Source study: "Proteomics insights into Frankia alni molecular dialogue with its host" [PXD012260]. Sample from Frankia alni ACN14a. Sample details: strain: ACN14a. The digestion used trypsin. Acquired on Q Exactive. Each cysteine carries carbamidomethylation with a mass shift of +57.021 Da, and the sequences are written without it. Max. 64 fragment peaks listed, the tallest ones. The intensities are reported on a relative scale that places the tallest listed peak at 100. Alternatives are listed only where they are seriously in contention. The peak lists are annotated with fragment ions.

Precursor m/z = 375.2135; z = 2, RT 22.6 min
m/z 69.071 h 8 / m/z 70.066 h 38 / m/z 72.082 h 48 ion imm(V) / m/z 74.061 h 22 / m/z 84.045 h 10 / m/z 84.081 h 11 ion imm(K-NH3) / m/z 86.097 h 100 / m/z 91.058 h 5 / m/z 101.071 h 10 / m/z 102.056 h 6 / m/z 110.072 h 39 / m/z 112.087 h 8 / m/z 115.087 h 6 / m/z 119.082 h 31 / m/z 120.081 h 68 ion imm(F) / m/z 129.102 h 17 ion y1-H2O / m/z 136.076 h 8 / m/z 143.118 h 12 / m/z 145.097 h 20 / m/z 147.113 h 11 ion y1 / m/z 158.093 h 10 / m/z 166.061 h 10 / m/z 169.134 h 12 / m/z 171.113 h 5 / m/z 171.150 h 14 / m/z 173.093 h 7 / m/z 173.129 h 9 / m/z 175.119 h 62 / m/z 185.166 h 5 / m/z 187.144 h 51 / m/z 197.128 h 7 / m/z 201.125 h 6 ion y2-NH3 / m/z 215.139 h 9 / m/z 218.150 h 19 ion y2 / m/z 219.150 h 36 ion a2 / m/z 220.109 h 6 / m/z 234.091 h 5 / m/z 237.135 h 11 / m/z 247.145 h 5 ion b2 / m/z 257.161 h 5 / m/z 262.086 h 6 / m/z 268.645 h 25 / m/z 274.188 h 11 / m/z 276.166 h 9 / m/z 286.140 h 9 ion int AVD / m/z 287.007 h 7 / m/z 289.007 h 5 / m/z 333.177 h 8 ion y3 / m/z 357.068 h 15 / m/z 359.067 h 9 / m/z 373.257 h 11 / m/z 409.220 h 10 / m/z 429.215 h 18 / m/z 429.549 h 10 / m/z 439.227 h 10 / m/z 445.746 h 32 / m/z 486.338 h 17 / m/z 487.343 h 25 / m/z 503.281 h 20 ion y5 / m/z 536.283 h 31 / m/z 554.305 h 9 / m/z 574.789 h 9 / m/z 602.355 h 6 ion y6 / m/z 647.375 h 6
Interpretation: FVAVDAK (95%)
PTMs: none
Chemical formula: C35H56N8O10
Monoisotopic mass: 748.4119 Da
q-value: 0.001
Observed mass: 748.412 Da